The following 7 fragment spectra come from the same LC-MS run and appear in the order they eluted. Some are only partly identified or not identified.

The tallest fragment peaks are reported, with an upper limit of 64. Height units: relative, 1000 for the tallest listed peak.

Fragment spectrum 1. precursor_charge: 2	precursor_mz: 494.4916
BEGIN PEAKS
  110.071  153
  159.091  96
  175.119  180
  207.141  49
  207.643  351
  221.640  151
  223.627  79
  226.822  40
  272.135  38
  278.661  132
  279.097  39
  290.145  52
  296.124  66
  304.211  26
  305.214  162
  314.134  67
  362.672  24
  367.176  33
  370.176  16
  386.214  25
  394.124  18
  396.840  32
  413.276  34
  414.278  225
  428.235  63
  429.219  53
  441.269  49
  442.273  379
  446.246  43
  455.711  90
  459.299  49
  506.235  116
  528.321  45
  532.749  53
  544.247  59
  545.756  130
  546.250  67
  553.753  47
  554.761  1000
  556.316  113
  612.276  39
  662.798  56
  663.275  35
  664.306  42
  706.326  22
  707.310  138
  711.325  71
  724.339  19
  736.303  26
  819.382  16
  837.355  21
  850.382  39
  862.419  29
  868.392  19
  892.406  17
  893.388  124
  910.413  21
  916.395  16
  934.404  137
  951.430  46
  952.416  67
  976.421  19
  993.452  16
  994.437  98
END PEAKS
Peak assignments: -
Ranking: none found

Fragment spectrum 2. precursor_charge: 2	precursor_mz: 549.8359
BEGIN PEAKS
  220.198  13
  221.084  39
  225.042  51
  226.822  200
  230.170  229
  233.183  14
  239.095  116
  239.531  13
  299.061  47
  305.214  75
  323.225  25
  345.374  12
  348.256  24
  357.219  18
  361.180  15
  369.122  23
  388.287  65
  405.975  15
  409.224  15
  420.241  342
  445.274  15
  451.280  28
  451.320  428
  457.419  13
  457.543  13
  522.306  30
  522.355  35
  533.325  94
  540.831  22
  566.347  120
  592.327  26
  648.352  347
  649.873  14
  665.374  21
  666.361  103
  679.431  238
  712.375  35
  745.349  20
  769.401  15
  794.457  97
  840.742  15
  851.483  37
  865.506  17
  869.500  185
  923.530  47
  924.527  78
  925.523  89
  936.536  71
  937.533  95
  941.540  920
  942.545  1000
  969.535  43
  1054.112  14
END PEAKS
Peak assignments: -
Ranking: unidentified

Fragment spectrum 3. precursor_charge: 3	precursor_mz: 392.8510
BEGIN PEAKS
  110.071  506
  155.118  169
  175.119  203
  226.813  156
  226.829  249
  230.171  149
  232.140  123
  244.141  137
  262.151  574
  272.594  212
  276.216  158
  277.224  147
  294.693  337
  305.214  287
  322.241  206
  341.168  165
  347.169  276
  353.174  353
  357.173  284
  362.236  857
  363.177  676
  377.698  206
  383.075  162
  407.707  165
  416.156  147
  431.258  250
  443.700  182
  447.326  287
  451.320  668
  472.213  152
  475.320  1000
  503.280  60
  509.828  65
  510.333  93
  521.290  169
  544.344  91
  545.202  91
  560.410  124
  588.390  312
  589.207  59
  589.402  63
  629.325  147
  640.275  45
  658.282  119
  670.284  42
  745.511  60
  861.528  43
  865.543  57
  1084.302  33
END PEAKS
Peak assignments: -
Ranking: no confident match

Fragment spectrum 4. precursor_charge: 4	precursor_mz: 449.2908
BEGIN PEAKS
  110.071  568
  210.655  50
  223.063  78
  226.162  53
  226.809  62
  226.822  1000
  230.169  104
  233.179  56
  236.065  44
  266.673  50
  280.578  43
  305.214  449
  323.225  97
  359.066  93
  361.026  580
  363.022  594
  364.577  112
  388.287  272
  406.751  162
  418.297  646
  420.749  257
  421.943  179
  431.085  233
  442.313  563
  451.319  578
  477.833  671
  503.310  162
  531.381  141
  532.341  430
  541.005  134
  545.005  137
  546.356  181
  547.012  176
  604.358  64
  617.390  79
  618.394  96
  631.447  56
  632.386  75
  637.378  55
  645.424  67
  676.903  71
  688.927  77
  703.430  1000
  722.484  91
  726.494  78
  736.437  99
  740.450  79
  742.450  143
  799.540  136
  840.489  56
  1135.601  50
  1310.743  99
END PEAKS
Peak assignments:
m/z 451.319: y(1)
m/z 226.162: y(1) 2+
m/z 442.313: y(2) 2+
m/z 477.833: y(3) 2+
m/z 364.577: y(4) 3+
m/z 632.386: y(6) 2+
m/z 688.927: y(7) 2+
m/z 418.297: b(1)
m/z 531.381: b(2)
m/z 703.430: b(4)
m/z 840.489: b(5)
m/z 420.749: b(5) 2+
m/z 110.071: imm H
m/z 305.214: tag ion
Ranking: {"[TMTpro]-LLGDHAK[TMTpro]K[TMTpro]": "very likely, 95%"}
Modified residues: a TMTpro tag on the N-terminus, a TMTpro tag on K7 and a TMTpro tag on K8
Precursor error: -0.2 ppm
Intensity explained: 46%
Residues the ladder does not order: G3-D4

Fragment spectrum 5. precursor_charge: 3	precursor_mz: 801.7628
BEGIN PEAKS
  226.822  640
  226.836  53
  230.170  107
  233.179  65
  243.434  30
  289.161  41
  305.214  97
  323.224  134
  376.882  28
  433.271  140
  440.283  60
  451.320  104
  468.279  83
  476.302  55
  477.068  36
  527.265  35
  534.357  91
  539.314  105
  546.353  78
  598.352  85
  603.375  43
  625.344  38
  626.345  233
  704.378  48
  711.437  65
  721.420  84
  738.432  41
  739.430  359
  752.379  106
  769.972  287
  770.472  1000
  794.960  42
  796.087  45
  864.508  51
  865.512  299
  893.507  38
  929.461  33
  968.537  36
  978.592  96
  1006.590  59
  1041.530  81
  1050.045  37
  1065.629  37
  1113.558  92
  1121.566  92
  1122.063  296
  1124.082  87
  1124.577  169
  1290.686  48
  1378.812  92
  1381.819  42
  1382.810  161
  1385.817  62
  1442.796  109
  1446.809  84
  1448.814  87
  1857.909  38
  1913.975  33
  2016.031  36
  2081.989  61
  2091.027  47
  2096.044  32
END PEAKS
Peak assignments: -
Ranking: unassigned
Part of the spectrum fits: [TMTpro]-YASLPGIM[Oxidation]K[TMTpro], 2+, precursor 802.47. Ions: y(1) 451.320, b(2) 539.314, y(2) 598.352, b(3) 626.345, y(3) 711.437, b(4) 739.430, y(5) 865.512, b(6) 893.507, y(6) 978.592, b(7) 1006.590, y(7) 1065.629

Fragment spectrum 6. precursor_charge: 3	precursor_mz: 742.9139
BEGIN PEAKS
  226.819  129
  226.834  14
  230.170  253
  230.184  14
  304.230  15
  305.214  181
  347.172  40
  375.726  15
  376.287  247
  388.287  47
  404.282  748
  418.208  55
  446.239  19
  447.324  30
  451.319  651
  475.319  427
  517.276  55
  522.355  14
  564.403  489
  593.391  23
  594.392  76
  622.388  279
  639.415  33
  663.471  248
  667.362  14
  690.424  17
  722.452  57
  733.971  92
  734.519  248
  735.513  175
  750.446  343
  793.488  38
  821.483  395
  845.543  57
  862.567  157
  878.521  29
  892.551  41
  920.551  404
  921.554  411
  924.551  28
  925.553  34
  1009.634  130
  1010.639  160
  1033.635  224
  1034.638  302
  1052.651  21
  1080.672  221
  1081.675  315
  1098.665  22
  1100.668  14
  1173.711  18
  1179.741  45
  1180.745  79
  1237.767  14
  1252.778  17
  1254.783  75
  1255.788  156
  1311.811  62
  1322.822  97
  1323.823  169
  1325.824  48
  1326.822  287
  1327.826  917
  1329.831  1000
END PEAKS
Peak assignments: -
Ranking: none found
Part of the spectrum fits: [TMTpro]-VAFQAVIK[TMTpro], 2+, precursor 742.48. Ions: y(1) 451.319, b(2) 475.319, y(2) 564.403, b(3) 622.388, y(3) 663.471, b(4) 750.446, b(5) 821.483, y(5) 862.567, b(6) 920.551, y(6) 1009.634, b(7) 1033.635, y(7) 1080.672

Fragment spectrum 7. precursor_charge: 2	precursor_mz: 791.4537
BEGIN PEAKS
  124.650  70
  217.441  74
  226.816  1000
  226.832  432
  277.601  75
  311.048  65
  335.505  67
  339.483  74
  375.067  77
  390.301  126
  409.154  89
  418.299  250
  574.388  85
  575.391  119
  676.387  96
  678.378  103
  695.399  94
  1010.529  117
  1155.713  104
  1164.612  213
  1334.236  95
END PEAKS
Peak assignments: -
Ranking: no reliable match

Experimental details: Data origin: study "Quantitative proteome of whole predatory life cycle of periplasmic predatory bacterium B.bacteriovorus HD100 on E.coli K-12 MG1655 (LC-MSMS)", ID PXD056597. The sample originates from Bdellovibrio bacteriovorus HD100. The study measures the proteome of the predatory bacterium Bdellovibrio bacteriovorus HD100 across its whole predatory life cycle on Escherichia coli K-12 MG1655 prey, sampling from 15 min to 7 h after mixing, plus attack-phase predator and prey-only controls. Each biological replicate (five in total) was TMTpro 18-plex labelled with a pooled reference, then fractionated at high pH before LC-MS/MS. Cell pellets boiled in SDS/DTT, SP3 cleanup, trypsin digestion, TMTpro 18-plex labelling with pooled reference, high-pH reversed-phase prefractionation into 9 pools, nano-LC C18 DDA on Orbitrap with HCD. Experimental condition: strain: HD100 and K-12 MG1655; material: cell pellet; genotype: wild type; medium: Ca/HEPES buffer. Proteolytic enzyme: trypsin. Measured on Orbitrap Fusion Lumos.